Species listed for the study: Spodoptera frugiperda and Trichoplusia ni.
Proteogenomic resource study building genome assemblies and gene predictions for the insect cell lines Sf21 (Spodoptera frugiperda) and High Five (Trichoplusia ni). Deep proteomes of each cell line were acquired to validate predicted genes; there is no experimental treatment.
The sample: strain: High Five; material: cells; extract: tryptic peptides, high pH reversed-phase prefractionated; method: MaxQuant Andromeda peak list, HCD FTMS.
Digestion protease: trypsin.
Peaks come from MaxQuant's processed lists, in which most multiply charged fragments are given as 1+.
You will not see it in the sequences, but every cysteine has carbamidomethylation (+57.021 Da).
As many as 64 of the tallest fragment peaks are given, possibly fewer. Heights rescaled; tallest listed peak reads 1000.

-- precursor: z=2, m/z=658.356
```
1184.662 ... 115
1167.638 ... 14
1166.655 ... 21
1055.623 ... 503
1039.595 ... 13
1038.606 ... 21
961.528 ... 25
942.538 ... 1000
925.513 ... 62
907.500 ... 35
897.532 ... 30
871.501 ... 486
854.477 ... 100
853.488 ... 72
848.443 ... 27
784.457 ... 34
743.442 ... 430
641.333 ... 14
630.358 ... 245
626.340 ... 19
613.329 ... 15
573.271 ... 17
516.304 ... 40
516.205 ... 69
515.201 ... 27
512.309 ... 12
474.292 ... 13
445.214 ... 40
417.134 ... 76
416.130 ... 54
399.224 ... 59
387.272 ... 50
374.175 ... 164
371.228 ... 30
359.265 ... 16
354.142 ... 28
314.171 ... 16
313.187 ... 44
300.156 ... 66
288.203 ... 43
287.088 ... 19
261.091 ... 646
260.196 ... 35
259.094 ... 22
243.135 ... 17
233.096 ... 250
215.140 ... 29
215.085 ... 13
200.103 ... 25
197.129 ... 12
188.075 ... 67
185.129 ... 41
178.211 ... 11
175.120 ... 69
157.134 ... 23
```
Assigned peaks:
* 175.120 = y1 +R
* 288.203 = y2 +L
* 387.272 = y3 +V
* 630.358 = y5 +NE
* 743.442 = y6 +L
* 871.501 = y7 +Q
* 942.538 = y8 +A
* 1055.623 = y9 +I
* 1184.662 = y10 +E
* 261.091 = b2 +ME
* 374.175 = b3 +I
* 445.214 = b4 +A
* 573.271 = b5 +Q
* 613.329 = y5-NH3
* 853.488 = y7-H2O
* 854.477 = y7-NH3
* 925.513 = y8-NH3
* 1166.655 = y10-H2O
* 1167.638 = y10-NH3
* 233.096 = a2
* 157.134 = IA-CO internal
* 185.129 = IA internal
* 200.103 = AQ internal
* 215.140 = EI-CO internal
* 243.135 = EI internal
* 313.187 = IAQ internal
* 314.171 = EIA internal
Proposed peptide: MEIAQLNEVLR
Probability correct: 0.99
Competing matches: none in contention
PTMs: none
Chemical formula: C56H98N16O18S
Calculated monoisotopic mass: 1314.6966 Da
Backbone bonds with an ion: 9 of 10
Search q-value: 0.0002
Protein's organism: Trichoplusia ni
Measured neutral mass: 1314.697 Da